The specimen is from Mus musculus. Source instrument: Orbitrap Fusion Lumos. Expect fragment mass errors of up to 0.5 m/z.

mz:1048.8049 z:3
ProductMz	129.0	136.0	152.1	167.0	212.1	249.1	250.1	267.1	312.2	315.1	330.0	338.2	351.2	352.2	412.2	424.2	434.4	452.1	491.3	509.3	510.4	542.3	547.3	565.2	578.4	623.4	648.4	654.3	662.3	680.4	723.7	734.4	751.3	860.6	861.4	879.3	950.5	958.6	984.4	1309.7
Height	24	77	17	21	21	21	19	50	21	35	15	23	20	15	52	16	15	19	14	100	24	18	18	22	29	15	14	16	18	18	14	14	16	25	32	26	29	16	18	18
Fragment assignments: nothing assigned
Likeliest peptide: no confident match
Neutral mass: 3143.393 Da